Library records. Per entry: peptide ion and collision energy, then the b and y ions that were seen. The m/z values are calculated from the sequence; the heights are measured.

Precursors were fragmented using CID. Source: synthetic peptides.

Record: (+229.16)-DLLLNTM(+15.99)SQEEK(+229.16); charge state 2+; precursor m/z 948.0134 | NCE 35
345.197   51 [b1]
376.276   51 [y1]
458.281   60 [b2]
505.318   40 [y2]
571.365   100 [b3]
634.361   26 [y3]
684.449   74 [b4]
719.376   7 [y10^2]
762.419   9 [y4]
798.492   58 [b5]
849.452   51 [y5]
899.540   44 [b6]
996.487   14 [y6]
1046.575   12 [b7]
1097.535   28 [y7]
1133.607   7 [b8]
1211.578   51 [y8]
1261.666   26 [b9]
1324.662   44 [y9]
1390.708   12 [b10]
1437.746   16 [y10]
1519.751   19 [b11]
1550.830   19 [y11]

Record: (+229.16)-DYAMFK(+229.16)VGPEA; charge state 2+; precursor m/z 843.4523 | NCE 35
316.150   3 [y3]
345.197   22 [b1]
373.172   2 [y4]
472.240   2 [y5]
508.260   16 [b2]
579.298   26 [b3]
589.826   1 [y9^2]
607.836   66 [b6^2]
657.370   100 [b7^2]
685.881   71 [b8^2]
710.338   22 [b4]
734.407   9 [b9^2]
798.928   51 [b10^2]
857.406   15 [b5]
976.567   20 [y7]
1107.607   15 [y8]
1178.644   14 [y9]
1214.664   13 [b6]
1313.733   7 [b7]
1341.707   16 [y10]
1370.754   7 [b8]

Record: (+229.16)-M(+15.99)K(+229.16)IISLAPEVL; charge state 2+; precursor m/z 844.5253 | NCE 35
457.266   24 [y4]
524.335   9 [b5^2]
528.303   5 [y5]
580.878   26 [b6^2]
616.396   99 [b7^2]
656.426   3 [y10^2]
664.922   4 [b8^2]
728.419   5 [y7]
729.444   75 [b9^2]
734.464   2 [b2]
778.978   100 [b10^2]
960.632   9 [b4]
1047.664   4 [b5]
1160.748   14 [b6]
1231.785   61 [b7]

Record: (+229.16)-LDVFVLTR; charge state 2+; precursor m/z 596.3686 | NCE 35
175.119   7 [y1]
276.167   3 [y2]
343.254   13 [b1]
389.251   5 [y3]
458.281   89 [b2]
488.319   5 [y4]
557.350   19 [b3]
635.388   14 [y5]
704.418   43 [b4]
734.456   100 [y6]
803.486   74 [b5]
849.483   36 [y7]
916.570   45 [b6]
1017.618   18 [b7]

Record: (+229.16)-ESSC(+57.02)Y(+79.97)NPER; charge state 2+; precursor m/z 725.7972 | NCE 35
304.162   3 [y2]
359.213   58 [b1]
401.214   61 [y3]
446.245   19 [b2]
503.178   4 [y7^2]
515.257   25 [y4]
533.277   17 [b3]
693.307   75 [b4]
758.287   9 [y5]
918.318   15 [y6]
936.337   26 [b5]
1005.350   33 [y7]
1050.380   100 [b6]
1092.382   53 [y8]
1147.433   4 [b7]
1276.475   67 [b8]

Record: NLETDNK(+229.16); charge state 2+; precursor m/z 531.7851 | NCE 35
228.134   58 [b2]
353.700   4 [y4^2]
357.177   51 [b3]
376.276   45 [y1]
418.222   27 [y5^2]
458.225   33 [b4]
474.764   18 [y6^2]
490.319   54 [y2]
573.251   21 [b5]
605.346   39 [y3]
687.294   12 [b6]
706.393   100 [y4]
835.436   87 [y5]

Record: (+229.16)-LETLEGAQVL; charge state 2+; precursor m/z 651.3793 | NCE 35
231.170   9 [y2]
359.229   27 [y3]
472.297   100 [b2]
616.330   9 [y6]
686.429   18 [b4]
815.471   18 [b5]
943.530   27 [b7]
1071.588   45 [b8]

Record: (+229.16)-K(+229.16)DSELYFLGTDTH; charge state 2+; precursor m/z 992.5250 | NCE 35
372.151   3 [y3]
473.199   3 [y4]
530.221   15 [y5]
587.428   6 [b1]
598.285   18 [y10^2]
643.305   13 [y6]
671.376   26 [b7^2]
702.455   40 [b2]
727.918   23 [b8^2]
756.429   12 [b9^2]
789.487   3 [b3]
790.373   16 [y7]
806.953   8 [b10^2]
864.466   100 [b11^2]
914.990   33 [b12^2]
918.530   17 [b4]
953.436   10 [y8]
1031.614   19 [b5]
1066.520   6 [y9]
1194.677   35 [b6]
1195.563   13 [y10]
1282.595   20 [y11]
1341.745   33 [b7]
1397.622   3 [y12]
1454.830   36 [b8]
1511.851   9 [b9]
1612.899   5 [b10]
1727.926   19 [b11]
1828.973   10 [b12]

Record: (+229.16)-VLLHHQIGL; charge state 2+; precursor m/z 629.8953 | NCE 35
329.239   2 [b1]
415.266   18 [b5^2]
430.266   3 [y4]
442.323   3 [b2]
465.780   7 [y8^2]
479.295   100 [b6^2]
535.837   71 [b7^2]
555.407   11 [b3]
564.348   18 [b8^2]
567.325   10 [y5]
692.466   28 [b4]
704.384   3 [y6]
829.525   14 [b5]
930.552   1 [y8]
957.583   1 [b6]

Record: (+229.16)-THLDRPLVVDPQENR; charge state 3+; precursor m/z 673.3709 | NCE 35
289.162   5 [y2]
331.218   2 [b1]
418.204   1 [y3]
426.748   8 [b5^2]
468.277   2 [b2]
531.817   3 [b7^2]
581.361   4 [b3]
630.885   3 [b9^2]
643.316   88 [y5]
661.862   11 [y11^2]
688.398   100 [b10^2]
696.388   12 [b4]
758.343   2 [y6]
775.918   1 [y13^2]
800.954   5 [b12^2]
844.447   4 [y14^2]
857.411   2 [y7]
865.475   15 [b13^2]
922.497   5 [b14^2]
1166.616   4 [y10]

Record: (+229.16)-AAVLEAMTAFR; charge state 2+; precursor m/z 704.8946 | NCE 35
301.207   47 [b1]
322.187   3 [y2]
372.244   71 [b2]
393.224   17 [y3]
471.313   85 [b3]
494.272   10 [y4]
554.795   1 [y10^2]
584.397   64 [b4]
625.313   15 [y5]
713.440   70 [b5]
784.477   59 [b6]
825.392   40 [y7]
915.517   33 [b7]
938.476   100 [y8]
1016.565   26 [b8]
1037.545   52 [y9]
1087.602   13 [b9]
1108.582   68 [y10]
1234.670   17 [b10]